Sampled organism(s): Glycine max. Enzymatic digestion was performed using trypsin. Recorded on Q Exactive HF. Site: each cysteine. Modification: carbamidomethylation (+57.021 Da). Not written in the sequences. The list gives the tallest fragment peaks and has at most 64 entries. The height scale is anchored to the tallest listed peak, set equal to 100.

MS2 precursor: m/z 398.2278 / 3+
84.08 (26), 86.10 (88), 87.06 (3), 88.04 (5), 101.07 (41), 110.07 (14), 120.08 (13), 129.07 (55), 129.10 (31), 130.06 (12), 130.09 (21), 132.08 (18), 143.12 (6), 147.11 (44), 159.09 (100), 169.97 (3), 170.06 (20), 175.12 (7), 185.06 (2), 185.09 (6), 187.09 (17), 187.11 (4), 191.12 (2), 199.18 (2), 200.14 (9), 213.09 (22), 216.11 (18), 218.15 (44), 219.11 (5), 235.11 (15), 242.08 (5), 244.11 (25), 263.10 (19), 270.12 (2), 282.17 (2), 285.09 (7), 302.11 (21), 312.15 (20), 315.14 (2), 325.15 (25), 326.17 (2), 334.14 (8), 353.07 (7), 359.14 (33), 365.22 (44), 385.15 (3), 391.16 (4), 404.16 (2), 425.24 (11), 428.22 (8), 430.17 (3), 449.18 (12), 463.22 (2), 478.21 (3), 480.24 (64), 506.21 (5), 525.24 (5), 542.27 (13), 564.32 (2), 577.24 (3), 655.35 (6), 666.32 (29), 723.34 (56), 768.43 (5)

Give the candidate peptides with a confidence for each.
1) IPDVLLNSGHK | firm, 99%

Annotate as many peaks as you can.
imm. K-NH3	84.08
imm. L/I	86.10
imm. N	87.06
imm. D	88.04
imm. H	110.07
y1-H2O	129.10
y1-NH3	130.09
y1	147.11
b3	326.17
b4	425.24
y4	428.22
y5-NH3	525.24
y5	542.27
y6	655.35
y7	768.43
Apparently also in the isolation window: AGWDFAK (2+), giving b2 129.07, y2 218.15, b3 315.14, y3 365.22, b4 430.17, y4 480.24, b5 577.24, y5 666.32, y6 723.34